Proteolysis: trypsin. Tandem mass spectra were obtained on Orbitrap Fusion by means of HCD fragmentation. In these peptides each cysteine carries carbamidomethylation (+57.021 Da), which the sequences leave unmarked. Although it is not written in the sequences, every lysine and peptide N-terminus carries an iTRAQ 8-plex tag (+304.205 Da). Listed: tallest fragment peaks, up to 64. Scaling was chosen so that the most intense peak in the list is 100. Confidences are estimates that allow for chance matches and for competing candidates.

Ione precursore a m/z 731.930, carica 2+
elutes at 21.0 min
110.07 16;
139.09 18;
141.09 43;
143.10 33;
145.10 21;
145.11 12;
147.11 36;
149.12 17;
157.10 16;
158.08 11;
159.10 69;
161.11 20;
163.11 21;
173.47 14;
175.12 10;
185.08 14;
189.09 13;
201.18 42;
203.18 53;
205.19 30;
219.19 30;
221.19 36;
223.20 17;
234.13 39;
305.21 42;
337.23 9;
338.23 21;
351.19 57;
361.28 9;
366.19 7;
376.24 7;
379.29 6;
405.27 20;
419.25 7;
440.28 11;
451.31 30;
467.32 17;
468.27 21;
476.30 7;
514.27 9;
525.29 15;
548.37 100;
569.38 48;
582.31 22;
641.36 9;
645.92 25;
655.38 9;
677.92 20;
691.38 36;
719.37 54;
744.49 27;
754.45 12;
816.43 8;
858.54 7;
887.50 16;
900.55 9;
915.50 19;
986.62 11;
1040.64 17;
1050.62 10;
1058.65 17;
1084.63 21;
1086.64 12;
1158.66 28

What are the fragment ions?
451.31 y1 +K
548.37 y2 +P
744.49 y4 +PV
468.27 b1 +Y
525.29 b2 +G
582.31 b3 +G
719.37 b4 +H
816.43 b5 +P
915.50 b6 +V
351.19 b4-H2O++
440.28 a1
691.38 a4
887.50 a6
110.07 immonium H
305.21 whole tag

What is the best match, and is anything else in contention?
- YGGHPVPK - 99%

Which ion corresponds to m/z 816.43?
The ion at m/z 816.43 is b5, corresponding to the first 5 residues (YGGHP), charge 1+.

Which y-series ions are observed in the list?
y1, y2 and y4.

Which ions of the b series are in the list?
b1, b2, b3, b4, b5 and b6.

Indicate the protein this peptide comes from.
Filamin C (FLNC, A0A8D0QL10), residues 1252 to 1259 (not unique: other genes encoding it, 10).